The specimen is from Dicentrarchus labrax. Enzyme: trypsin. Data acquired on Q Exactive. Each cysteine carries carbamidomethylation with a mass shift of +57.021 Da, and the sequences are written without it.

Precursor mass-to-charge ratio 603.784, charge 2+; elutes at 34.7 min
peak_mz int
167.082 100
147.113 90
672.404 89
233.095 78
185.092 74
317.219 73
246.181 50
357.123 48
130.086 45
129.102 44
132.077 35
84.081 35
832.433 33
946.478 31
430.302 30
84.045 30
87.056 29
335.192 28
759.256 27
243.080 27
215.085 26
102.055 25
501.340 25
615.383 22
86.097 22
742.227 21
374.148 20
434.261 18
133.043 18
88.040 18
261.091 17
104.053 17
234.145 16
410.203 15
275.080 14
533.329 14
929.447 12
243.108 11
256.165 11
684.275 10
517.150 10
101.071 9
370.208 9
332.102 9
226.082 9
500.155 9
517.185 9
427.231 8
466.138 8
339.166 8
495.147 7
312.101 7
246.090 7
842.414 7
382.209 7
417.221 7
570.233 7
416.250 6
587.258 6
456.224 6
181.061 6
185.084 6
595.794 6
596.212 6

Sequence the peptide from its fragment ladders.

From precursor m/z 603.784 and charge 2+, the neutral mass comes to 1205.553 Da.

y series, C-terminal residue first, counted from water plus a proton (19.018):
y1 147.113: +128.095 = K
y2 246.181: +99.068 = V
y3 317.219: +71.038 = A
y4 430.302: +113.083 = L/I
y5 501.340: +71.038 = A
y6 615.383: +114.043 = N
y7 672.404: +57.021 = G
y8 832.433: +160.029 = C(+57.02)
y9 946.478: +114.045 = N
Last y ion to whole peptide (MH+): 260.08 = possibly E + M

The steps fix [260.08 Da]NCGNALAVK, where a mass stands for residues that they leave open. Read L as L or I.

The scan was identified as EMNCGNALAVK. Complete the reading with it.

The gap of 260.08 is EM, calculated 260.083.
Its calculated mass is 1205.553 Da, and the precursor gives 1205.553.

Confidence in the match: 99%
Matched peaks: [(147.113, "y1"), (672.404, "y7"), (233.095, "a2"), (317.219, "y3"), (246.181, "y2"), (357.123, "b3-H2O"), (130.086, "y1-NH3"), (129.102, "y1-H2O"), (84.081, "immonium K-NH3"), (832.433, "y8"), (946.478, "y9"), (430.302, "y4"), (84.045, "immonium E-H2O"), (87.056, "immonium N"), (759.256, "b7-H2O"), (243.080, "b2-H2O"), (102.055, "a1"), (501.340, "y5"), (615.383, "y6"), (86.097, "immonium L/I"), (133.043, "immonium C(cam)"), (261.091, "b2"), (104.053, "immonium M"), (275.080, "int NC"), (929.447, "y9-NH3"), (243.108, "int GNA"), (256.165, "int ALA"), (517.150, "b4-H2O"), (370.208, "int NALA"), (332.102, "int NCG"), (246.090, "int MN")]